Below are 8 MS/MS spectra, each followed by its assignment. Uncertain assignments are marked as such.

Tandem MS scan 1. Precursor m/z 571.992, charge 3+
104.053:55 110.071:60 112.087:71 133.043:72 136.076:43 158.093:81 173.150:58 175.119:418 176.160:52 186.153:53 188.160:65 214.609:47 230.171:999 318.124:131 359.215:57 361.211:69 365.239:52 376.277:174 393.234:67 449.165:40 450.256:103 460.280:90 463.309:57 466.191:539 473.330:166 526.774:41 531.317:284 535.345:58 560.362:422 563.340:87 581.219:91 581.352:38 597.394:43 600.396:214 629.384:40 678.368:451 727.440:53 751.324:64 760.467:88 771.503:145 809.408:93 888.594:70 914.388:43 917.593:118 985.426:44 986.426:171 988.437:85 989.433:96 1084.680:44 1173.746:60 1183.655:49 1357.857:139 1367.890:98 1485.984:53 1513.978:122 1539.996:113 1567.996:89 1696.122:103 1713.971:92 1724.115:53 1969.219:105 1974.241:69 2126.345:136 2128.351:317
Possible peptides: {"[TMT6plex]-MVAPVTGNDVGIRR": "fairly high, 85%", "none of these": "very low, 15%"}
Modifications: a TMT 6/10/11-plex tag on the N-terminus; Molecular formula: C70[13C]4H129N22[15N]O21S; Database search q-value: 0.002; Protein match: Syntenin-1 (SDCBP, O00560); Taxon: Homo sapiens
Peak annotations:
104.053 55 M immonium
110.071 60 unknown
112.087 71 R-NH3 immonium
133.043 72 unknown
136.076 43 unknown
158.093 81 y1-NH3
173.150 58 unknown
175.119 418 y1
176.160 52 unknown
186.153 53 unknown
188.160 65 unknown
214.609 47 unknown
230.171 999 intact tag
318.124 131 unknown
359.215 57 unknown
361.211 69 b1
365.239 52 unknown
376.277 174 unknown
393.234 67 unknown
449.165 40 unknown
450.256 103 unknown
460.280 90 b2
463.309 57 unknown
466.191 539 unknown
473.330 166 unknown
526.774 41 unknown
531.317 284 b3
535.345 58 unknown
560.362 422 unknown
563.340 87 unknown
581.219 91 unknown
581.352 38 unknown
597.394 43 unknown
600.396 214 y5
629.384 40 unknown
678.368 451 unknown
727.440 53 b5
751.324 64 unknown
760.467 88 unknown
771.503 145 unknown
809.408 93 unknown
888.594 70 unknown
914.388 43 unknown
917.593 118 unknown
985.426 44 unknown
986.426 171 unknown
988.437 85 unknown
989.433 96 unknown
1084.680 44 unknown
1173.746 60 unknown
1183.655 49 y11
1357.857 139 unknown
1367.890 98 unknown
1485.984 53 unknown
1513.978 122 unknown
1539.996 113 unknown
1567.996 89 unknown
1696.122 103 unknown
1713.971 92 precursor
1724.115 53 unknown
1969.219 105 unknown
1974.241 69 unknown
2126.345 136 unknown
2128.351 317 unknown

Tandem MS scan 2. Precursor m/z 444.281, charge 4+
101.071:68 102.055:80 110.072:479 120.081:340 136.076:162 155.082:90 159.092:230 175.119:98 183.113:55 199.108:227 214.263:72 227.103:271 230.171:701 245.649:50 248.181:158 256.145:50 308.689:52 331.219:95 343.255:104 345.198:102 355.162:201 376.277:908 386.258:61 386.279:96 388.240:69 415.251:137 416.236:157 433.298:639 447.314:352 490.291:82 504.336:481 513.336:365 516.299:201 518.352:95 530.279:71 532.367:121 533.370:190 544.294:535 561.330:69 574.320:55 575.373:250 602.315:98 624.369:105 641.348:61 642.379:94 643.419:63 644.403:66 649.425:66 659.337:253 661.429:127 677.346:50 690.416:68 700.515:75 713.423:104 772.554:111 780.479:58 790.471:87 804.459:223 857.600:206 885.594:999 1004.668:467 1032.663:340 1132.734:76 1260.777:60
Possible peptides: {"[TMT6plex]-K[TMT6plex]IANFVEHK[TMT6plex] picked at isotope +1": "high, 98%"}
Modifications: a TMT 6/10/11-plex tag on the N-terminus, a TMT 6/10/11-plex tag on K1 and a TMT 6/10/11-plex tag on K9; Molecular formula: C74[13C]12H140N17[15N]3O19; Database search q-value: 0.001; Protein match: SEC23-interacting protein (SEC23IP, Q9Y6Y8); Taxon: Homo sapiens
Peak annotations:
101.071 68 unknown
102.055 80 E immonium
110.072 479 H immonium
120.081 340 F immonium
136.076 162 unknown
155.082 90 unknown
159.092 230 unknown
175.119 98 unknown
183.113 55 unknown
199.108 227 unknown
214.263 72 unknown
227.103 271 unknown
230.171 701 intact tag
245.649 50 unknown
248.181 158 unknown
256.145 50 unknown
308.689 52 unknown
331.219 95 unknown
343.255 104 unknown
345.198 102 unknown
355.162 201 unknown
376.277 908 y1
386.258 61 unknown
386.279 96 b3++
388.240 69 unknown
415.251 137 unknown
416.236 157 unknown
433.298 639 unknown
447.314 352 unknown
490.291 82 unknown
504.336 481 unknown
513.336 365 y2
516.299 201 unknown
518.352 95 unknown
530.279 71 unknown
532.367 121 unknown
533.370 190 unknown
544.294 535 unknown
561.330 69 unknown
574.320 55 unknown
575.373 250 unknown
602.315 98 unknown
624.369 105 y3-H2O
641.348 61 unknown
642.379 94 y3
643.419 63 unknown
644.403 66 unknown
649.425 66 unknown
659.337 253 unknown
661.429 127 unknown
677.346 50 unknown
690.416 68 b8-H2O++
700.515 75 b2
713.423 104 unknown
772.554 111 unknown
780.479 58 unknown
790.471 87 unknown
804.459 223 unknown
857.600 206 a4
885.594 999 b4
1004.668 467 a5
1032.663 340 b5
1132.734 76 unknown
1260.777 60 b7

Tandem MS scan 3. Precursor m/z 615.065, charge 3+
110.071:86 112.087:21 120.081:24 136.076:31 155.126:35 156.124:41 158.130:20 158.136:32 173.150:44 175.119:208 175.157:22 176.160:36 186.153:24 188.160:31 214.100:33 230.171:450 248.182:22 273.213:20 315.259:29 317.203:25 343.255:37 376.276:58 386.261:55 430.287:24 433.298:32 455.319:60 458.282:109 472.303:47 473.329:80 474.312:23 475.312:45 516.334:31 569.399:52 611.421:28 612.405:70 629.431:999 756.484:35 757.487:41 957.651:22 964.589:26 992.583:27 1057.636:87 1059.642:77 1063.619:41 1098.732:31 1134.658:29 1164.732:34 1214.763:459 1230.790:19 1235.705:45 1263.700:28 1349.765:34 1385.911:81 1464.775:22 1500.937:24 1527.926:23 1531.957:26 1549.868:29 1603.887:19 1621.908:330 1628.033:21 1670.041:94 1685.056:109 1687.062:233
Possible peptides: {"[TMT6plex]-LDGK[TMT6plex]LIDPK[TMT6plex]R picked at isotope +1": "high, 98%"}
Modifications: a TMT 6/10/11-plex tag on the N-terminus, a TMT 6/10/11-plex tag on K4 and a TMT 6/10/11-plex tag on K9; Molecular formula: C75[13C]12H151N18[15N]3O21; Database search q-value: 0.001; Protein match: Heterogeneous nuclear ribonucleoprotein D-like (HNRNPDL, O14979); Taxon: Homo sapiens
Peak annotations:
110.071 86 unknown
112.087 21 R-NH3 immonium
120.081 24 unknown
136.076 31 unknown
155.126 35 unknown
156.124 41 unknown
158.130 20 unknown
158.136 32 unknown
173.150 44 unknown
175.119 208 y1
175.157 22 unknown
176.160 36 unknown
186.153 24 unknown
188.160 31 unknown
214.100 33 unknown
230.171 450 intact tag
248.182 22 unknown
273.213 20 unknown
315.259 29 a1
317.203 25 unknown
343.255 37 b1
376.276 58 unknown
386.261 55 unknown
430.287 24 a2
433.298 32 unknown
455.319 60 unknown
458.282 109 b2
472.303 47 unknown
473.329 80 unknown
474.312 23 unknown
475.312 45 unknown
516.334 31 unknown
569.399 52 unknown
611.421 28 y3-H2O
612.405 70 y3-NH3
629.431 999 y3
756.484 35 unknown
757.487 41 unknown
957.651 22 unknown
964.589 26 unknown
992.583 27 unknown
1057.636 87 unknown
1059.642 77 unknown
1063.619 41 unknown
1098.732 31 b6
1134.658 29 unknown
1164.732 34 unknown
1214.763 459 unknown
1230.790 19 unknown
1235.705 45 unknown
1263.700 28 unknown
1349.765 34 unknown
1385.911 81 unknown
1464.775 22 unknown
1500.937 24 unknown
1527.926 23 unknown
1531.957 26 unknown
1549.868 29 unknown
1603.887 19 unknown
1621.908 330 unknown
1628.033 21 unknown
1670.041 94 unknown
1685.056 109 unknown
1687.062 233 unknown

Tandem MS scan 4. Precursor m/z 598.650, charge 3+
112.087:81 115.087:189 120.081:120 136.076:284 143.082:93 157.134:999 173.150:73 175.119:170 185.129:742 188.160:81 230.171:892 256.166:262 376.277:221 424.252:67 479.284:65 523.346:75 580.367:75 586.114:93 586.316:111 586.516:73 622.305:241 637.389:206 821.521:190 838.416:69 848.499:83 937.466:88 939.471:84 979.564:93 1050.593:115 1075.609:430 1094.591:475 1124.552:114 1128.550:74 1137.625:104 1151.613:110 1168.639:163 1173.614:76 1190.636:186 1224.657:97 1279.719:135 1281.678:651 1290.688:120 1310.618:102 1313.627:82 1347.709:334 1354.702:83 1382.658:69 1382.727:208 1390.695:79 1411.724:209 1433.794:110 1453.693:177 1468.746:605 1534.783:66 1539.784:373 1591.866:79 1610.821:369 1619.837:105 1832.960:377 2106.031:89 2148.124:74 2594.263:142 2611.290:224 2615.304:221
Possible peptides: {"ALAAGGYDVEK[TMT6plex]NNSR": "fairly high, 85%", "none of these": "very low, 15%"}
Modifications: a TMT 6/10/11-plex tag on K11; Molecular formula: C73[13C]4H125N22[15N]O26; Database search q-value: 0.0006; Protein match: Histone H1.5 (H1-5, P16401); Taxon: Homo sapiens
Peak annotations:
112.087 81 R-NH3 immonium
115.087 189 unknown
120.081 120 unknown
136.076 284 Y immonium
143.082 93 unknown
157.134 999 a2
173.150 73 unknown
175.119 170 y1
185.129 742 b2
188.160 81 unknown
230.171 892 intact tag
256.166 262 b3
376.277 221 unknown
424.252 67 y5++
479.284 65 unknown
523.346 75 unknown
580.367 75 unknown
586.114 93 unknown
586.316 111 unknown
586.516 73 unknown
622.305 241 unknown
637.389 206 unknown
821.521 190 unknown
838.416 69 unknown
848.499 83 unknown
937.466 88 unknown
939.471 84 unknown
979.564 93 unknown
1050.593 115 unknown
1075.609 430 y7
1094.591 475 unknown
1124.552 114 unknown
1128.550 74 unknown
1137.625 104 unknown
1151.613 110 unknown
1168.639 163 unknown
1173.614 76 y8-NH3
1190.636 186 y8
1224.657 97 unknown
1279.719 135 unknown
1281.678 651 unknown
1290.688 120 unknown
1310.618 102 unknown
1313.627 82 unknown
1347.709 334 unknown
1354.702 83 unknown
1382.658 69 unknown
1382.727 208 unknown
1390.695 79 unknown
1411.724 209 unknown
1433.794 110 unknown
1453.693 177 unknown
1468.746 605 unknown
1534.783 66 unknown
1539.784 373 unknown
1591.866 79 unknown
1610.821 369 unknown
1619.837 105 b14
1832.960 377 unknown
2106.031 89 unknown
2148.124 74 unknown
2594.263 142 unknown
2611.290 224 unknown
2615.304 221 unknown

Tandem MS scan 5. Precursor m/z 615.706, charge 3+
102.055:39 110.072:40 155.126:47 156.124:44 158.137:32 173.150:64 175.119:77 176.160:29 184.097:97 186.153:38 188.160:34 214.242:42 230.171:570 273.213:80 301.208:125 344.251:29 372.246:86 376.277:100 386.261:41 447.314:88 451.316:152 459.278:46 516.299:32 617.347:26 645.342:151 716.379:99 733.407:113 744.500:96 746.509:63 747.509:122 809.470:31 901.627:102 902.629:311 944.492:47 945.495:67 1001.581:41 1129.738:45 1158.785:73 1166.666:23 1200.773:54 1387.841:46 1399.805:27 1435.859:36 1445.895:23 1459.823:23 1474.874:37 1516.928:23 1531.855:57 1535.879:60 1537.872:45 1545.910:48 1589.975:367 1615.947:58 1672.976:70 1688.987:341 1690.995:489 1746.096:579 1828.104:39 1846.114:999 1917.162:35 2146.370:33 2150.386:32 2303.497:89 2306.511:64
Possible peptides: {"[TMT6plex]-AASGEAK[Succinyl]PK[TMT6plex]AK[TMT6plex]": "fairly high, 90%"}
Modifications: a TMT 6/10/11-plex tag on the N-terminus, succinylation on K7, a TMT 6/10/11-plex tag on K9 and a TMT 6/10/11-plex tag on K11; Molecular formula: C73[13C]12H144N17[15N]3O24; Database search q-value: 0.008
Peak annotations:
102.055 39 E immonium
110.072 40 unknown
155.126 47 unknown
156.124 44 unknown
158.137 32 unknown
173.150 64 unknown
175.119 77 unknown
176.160 29 unknown
184.097 97 unknown
186.153 38 unknown
188.160 34 unknown
214.242 42 unknown
230.171 570 intact tag
273.213 80 a1
301.208 125 b1
344.251 29 a2
372.246 86 b2
376.277 100 y1
386.261 41 unknown
447.314 88 y2
451.316 152 y4++
459.278 46 b3
516.299 32 b4
617.347 26 a5
645.342 151 b5
716.379 99 b6
733.407 113 unknown
744.500 96 unknown
746.509 63 unknown
747.509 122 unknown
809.470 31 unknown
901.627 102 y4
902.629 311 unknown
944.492 47 b7
945.495 67 unknown
1001.581 41 unknown
1129.738 45 y5
1158.785 73 unknown
1166.666 23 unknown
1200.773 54 y6
1387.841 46 unknown
1399.805 27 unknown
1435.859 36 unknown
1445.895 23 unknown
1459.823 23 unknown
1474.874 37 unknown
1516.928 23 unknown
1531.855 57 unknown
1535.879 60 unknown
1537.872 45 unknown
1545.910 48 unknown
1589.975 367 unknown
1615.947 58 unknown
1672.976 70 unknown
1688.987 341 unknown
1690.995 489 unknown
1746.096 579 unknown
1828.104 39 unknown
1846.114 999 unknown
1917.162 35 unknown
2146.370 33 unknown
2150.386 32 unknown
2303.497 89 unknown
2306.511 64 unknown

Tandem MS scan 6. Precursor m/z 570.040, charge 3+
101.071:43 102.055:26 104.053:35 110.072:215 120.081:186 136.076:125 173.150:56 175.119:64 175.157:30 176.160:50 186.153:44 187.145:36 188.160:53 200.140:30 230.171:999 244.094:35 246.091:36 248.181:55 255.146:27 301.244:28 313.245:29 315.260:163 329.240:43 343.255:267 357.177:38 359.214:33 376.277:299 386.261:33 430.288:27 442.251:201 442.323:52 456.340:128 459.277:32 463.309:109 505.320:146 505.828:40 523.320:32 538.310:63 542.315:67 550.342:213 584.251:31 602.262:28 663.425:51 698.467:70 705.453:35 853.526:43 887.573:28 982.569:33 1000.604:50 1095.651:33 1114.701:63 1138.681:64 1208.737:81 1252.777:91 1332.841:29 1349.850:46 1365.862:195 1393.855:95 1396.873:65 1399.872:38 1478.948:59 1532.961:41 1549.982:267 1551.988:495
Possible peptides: {"[TMT6plex]-IILEFK[TMT6plex]EK[TMT6plex] picked at isotope +1": "high, 99%"}
Modifications: a TMT 6/10/11-plex tag on the N-terminus, a TMT 6/10/11-plex tag on K6 and a TMT 6/10/11-plex tag on K8; Molecular formula: C73[13C]12H142N13[15N]3O19; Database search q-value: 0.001; Protein match: Probable helicase senataxin (SETX, Q7Z333); Taxon: Homo sapiens
Peak annotations:
101.071 43 unknown
102.055 26 E immonium
104.053 35 unknown
110.072 215 unknown
120.081 186 F immonium
136.076 125 unknown
173.150 56 unknown
175.119 64 unknown
175.157 30 unknown
176.160 50 unknown
186.153 44 unknown
187.145 36 unknown
188.160 53 unknown
200.140 30 unknown
230.171 999 intact tag
244.094 35 unknown
246.091 36 unknown
248.181 55 unknown
255.146 27 unknown
301.244 28 unknown
313.245 29 unknown
315.260 163 a1
329.240 43 unknown
343.255 267 b1
357.177 38 unknown
359.214 33 unknown
376.277 299 y1
386.261 33 unknown
430.288 27 unknown
442.251 201 unknown
442.323 52 unknown
456.340 128 b2
459.277 32 unknown
463.309 109 unknown
505.320 146 y2
505.828 40 unknown
523.320 32 unknown
538.310 63 unknown
542.315 67 unknown
550.342 213 unknown
584.251 31 unknown
602.262 28 unknown
663.425 51 unknown
698.467 70 b4
705.453 35 unknown
853.526 43 unknown
887.573 28 unknown
982.569 33 unknown
1000.604 50 unknown
1095.651 33 unknown
1114.701 63 unknown
1138.681 64 y5
1208.737 81 unknown
1252.777 91 unknown
1332.841 29 unknown
1349.850 46 unknown
1365.862 195 unknown
1393.855 95 unknown
1396.873 65 unknown
1399.872 38 unknown
1478.948 59 unknown
1532.961 41 unknown
1549.982 267 unknown
1551.988 495 unknown

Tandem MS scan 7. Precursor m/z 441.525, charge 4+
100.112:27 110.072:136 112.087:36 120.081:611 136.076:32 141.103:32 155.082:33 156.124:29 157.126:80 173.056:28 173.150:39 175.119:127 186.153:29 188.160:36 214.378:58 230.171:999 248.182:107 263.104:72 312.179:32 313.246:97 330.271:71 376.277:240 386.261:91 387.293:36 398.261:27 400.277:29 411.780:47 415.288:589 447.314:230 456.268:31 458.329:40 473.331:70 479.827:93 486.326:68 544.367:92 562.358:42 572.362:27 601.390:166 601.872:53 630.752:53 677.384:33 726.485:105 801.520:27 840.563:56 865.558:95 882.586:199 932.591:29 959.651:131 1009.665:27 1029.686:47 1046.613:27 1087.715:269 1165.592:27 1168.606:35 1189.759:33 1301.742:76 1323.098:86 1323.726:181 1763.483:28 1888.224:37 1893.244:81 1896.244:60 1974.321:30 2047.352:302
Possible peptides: {"GK[TMT6plex]FDGAK[TMT6plex]GPAK[TMT6plex]": "high, 99%"}
Modifications: a TMT 6/10/11-plex tag on K2, a TMT 6/10/11-plex tag on K7 and a TMT 6/10/11-plex tag on K11; Molecular formula: C72[13C]12H138N17[15N]3O20; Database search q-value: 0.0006; Protein match: High mobility group protein B3 (HMGB3, O15347); Taxon: Homo sapiens
Peak annotations:
100.112 27 unknown
110.072 136 unknown
112.087 36 unknown
120.081 611 F immonium
136.076 32 unknown
141.103 32 unknown
155.082 33 unknown
156.124 29 unknown
157.126 80 unknown
173.056 28 unknown
173.150 39 unknown
175.119 127 unknown
186.153 29 unknown
188.160 36 unknown
214.378 58 unknown
230.171 999 intact tag
248.182 107 unknown
263.104 72 unknown
312.179 32 unknown
313.246 97 unknown
330.271 71 unknown
376.277 240 y1
386.261 91 unknown
387.293 36 a2
398.261 27 b2-NH3
400.277 29 unknown
411.780 47 unknown
415.288 589 b2
447.314 230 y2
456.268 31 unknown
458.329 40 unknown
473.331 70 unknown
479.827 93 y5++
486.326 68 internal GAK[TMT6plex]
544.367 92 y3
562.358 42 b3
572.362 27 unknown
601.390 166 y4
601.872 53 unknown
630.752 53 unknown
677.384 33 b4
726.485 105 unknown
801.520 27 unknown
840.563 56 unknown
865.558 95 unknown
882.586 199 unknown
932.591 29 unknown
959.651 131 unknown
1009.665 27 unknown
1029.686 47 y6
1046.613 27 unknown
1087.715 269 unknown
1165.592 27 unknown
1168.606 35 unknown
1189.759 33 unknown
1301.742 76 unknown
1323.098 86 unknown
1323.726 181 unknown
1763.483 28 unknown
1888.224 37 unknown
1893.244 81 unknown
1896.244 60 unknown
1974.321 30 unknown
2047.352 302 unknown

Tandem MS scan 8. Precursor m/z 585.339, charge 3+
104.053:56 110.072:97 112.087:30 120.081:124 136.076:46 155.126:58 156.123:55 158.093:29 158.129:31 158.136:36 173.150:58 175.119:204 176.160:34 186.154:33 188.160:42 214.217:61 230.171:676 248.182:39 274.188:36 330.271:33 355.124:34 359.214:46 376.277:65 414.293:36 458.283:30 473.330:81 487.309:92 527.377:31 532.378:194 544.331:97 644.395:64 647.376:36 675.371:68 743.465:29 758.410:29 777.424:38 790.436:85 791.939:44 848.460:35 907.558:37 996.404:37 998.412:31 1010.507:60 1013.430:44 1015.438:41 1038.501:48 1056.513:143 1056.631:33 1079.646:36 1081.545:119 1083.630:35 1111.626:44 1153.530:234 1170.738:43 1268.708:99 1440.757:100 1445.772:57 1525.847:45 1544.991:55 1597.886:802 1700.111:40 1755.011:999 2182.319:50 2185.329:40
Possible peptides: {"K[TMT6plex]EGMTAFVEK[TMT6plex]R": "low, 55%", "[TMT6plex]-KEGMTAFVEK[TMT6plex]R": "very low, 35%"}
Protein match: Enoyl-CoA hydratase, mitochondrial (ECHS1, P30084); Taxon: Homo sapiens
Peak annotations, taking the likeliest candidate:
104.053 56 M immonium
110.072 97 unknown
112.087 30 R-NH3 immonium
120.081 124 F immonium
136.076 46 unknown
155.126 58 unknown
156.123 55 unknown
158.093 29 y1-NH3
158.129 31 unknown
158.136 36 unknown
173.150 58 unknown
175.119 204 y1
176.160 34 unknown
186.154 33 unknown
188.160 42 unknown
214.217 61 unknown
230.171 676 intact tag
248.182 39 unknown
274.188 36 unknown
330.271 33 a1
355.124 34 unknown
359.214 46 unknown
376.277 65 unknown
414.293 36 unknown
458.283 30 unknown
473.330 81 unknown
487.309 92 b2
527.377 31 unknown
532.378 194 y2
544.331 97 b3
644.395 64 y3-NH3
647.376 36 a4
675.371 68 b4
743.465 29 y4-NH3
758.410 29 b5-H2O
777.424 38 unknown
790.436 85 unknown
791.939 44 unknown
848.460 35 unknown
907.558 37 y5
996.404 37 unknown
998.412 31 unknown
1010.507 60 unknown
1013.430 44 unknown
1015.438 41 unknown
1038.501 48 unknown
1056.513 143 unknown
1056.631 33 unknown
1079.646 36 y7
1081.545 119 unknown
1083.630 35 unknown
1111.626 44 unknown
1153.530 234 unknown
1170.738 43 unknown
1268.708 99 unknown
1440.757 100 unknown
1445.772 57 unknown
1525.847 45 unknown
1544.991 55 unknown
1597.886 802 unknown
1700.111 40 unknown
1755.011 999 unknown
2182.319 50 unknown
2185.329 40 unknown

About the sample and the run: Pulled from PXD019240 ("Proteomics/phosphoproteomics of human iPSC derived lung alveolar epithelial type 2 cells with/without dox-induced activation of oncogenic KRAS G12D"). Material from Homo sapiens was analysed. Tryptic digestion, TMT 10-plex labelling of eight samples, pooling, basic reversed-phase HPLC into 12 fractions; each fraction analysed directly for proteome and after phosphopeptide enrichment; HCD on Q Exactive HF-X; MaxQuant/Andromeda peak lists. Proteolysis was carried out with trypsin. MS used: Q Exactive HF-X. Fragment m/z values are singly charged equivalents where a charge could be assigned, and as recorded otherwise.